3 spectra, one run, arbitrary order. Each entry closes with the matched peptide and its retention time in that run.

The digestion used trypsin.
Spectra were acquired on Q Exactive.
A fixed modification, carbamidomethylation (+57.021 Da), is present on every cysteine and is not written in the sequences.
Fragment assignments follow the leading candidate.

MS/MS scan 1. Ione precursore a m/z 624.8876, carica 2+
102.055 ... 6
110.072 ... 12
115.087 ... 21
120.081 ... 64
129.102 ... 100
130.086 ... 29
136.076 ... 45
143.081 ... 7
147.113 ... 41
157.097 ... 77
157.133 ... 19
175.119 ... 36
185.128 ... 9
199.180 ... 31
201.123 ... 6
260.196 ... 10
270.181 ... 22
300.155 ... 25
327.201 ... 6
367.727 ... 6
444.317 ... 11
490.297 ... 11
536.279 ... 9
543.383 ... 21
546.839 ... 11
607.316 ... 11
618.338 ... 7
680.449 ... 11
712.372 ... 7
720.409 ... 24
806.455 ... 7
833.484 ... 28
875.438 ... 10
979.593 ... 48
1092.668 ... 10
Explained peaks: y1 +K 147.113 | y2 +L 260.196 | y4 +AL 444.317 | y5 +V 543.383 | y6 +H 680.449 | y9 +GEL 979.593 | y9^2 490.297 | y10 +L 1092.668 | y10^2 546.839 | b1 +[Carbamyl]-L 157.097 | b2 +L 270.181 | b3 +G 327.201 | y1-NH3 130.086 | a1 129.102 | int. AL-CO 157.133 | int. AL 185.128 | int. LGE 300.155 | imm(E) 102.055 | imm(H) 110.072
Possible peptides: {"[Carbamyl]-LLGELHVALLK": "90%"}
Retention time: 197.2 min

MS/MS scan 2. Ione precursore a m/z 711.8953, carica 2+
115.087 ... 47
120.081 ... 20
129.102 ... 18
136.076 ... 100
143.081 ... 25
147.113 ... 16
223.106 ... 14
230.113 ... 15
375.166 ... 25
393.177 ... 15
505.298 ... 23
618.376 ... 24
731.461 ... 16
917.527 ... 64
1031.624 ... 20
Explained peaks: y1 +K 147.113 | y5 505.298 | y6 +L 618.376 | y7 +I 731.461 | y9 +DA 917.527 | b1 +[Carbamyl]-V 143.081 | b2 +S 230.113 | b3 +Y 393.177 | y1-H2O 129.102 | b3-H2O 375.166 | a1 115.087 | imm(Y) 136.076
Possible peptides: {"[Carbamyl]-VSYIDAILGTTVK": "85%"}
Retention time: 222.2 min

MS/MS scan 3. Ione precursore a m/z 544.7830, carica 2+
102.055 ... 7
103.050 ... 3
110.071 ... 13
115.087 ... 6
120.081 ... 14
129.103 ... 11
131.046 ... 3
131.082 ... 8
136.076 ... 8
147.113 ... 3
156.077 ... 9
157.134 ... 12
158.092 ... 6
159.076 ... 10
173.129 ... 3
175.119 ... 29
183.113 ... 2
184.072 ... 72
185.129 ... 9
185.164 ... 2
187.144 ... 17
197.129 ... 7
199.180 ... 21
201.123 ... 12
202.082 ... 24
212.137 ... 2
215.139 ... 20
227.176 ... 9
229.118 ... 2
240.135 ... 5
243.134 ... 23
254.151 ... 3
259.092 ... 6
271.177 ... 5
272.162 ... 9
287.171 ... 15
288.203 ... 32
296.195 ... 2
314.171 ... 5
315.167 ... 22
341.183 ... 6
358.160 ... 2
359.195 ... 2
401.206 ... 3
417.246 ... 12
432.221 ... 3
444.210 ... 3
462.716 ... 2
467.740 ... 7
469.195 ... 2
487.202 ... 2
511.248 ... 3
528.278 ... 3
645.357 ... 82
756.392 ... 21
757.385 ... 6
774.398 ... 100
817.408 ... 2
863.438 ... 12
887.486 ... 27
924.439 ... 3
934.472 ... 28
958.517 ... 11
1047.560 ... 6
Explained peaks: y1 +R 175.119 | y2 +I 288.203 | y3 +E 417.246 | y5 +VE 645.357 | y6 +E 774.398 | y7 +L 887.486 | y8 +A 958.517 | b1 +[Carbamyl]-S 131.046 | b2 +A 202.082 | b3 +L 315.167 | b4 +E 444.210 | y1-NH3 158.092 | y2-NH3 271.177 | y4-H2O 528.278 | y6-H2O 756.392 | b2-H2O 184.072 | a1 103.050 | a3 287.171 | int. AL-CO 157.134 | int. AL 185.129 | int. EV-CO 201.123 | int. LE-CO 215.139 | int. EV 229.118 | int. LE 243.134 | int. EE 259.092 | int. ALE 314.171 | int. EVE 358.160 | int. EVEE 487.202 | imm(E) 102.055
Possible peptides: {"[Carbamyl]-SALEVEEIR": "90%"}
Retention time: 103.9 min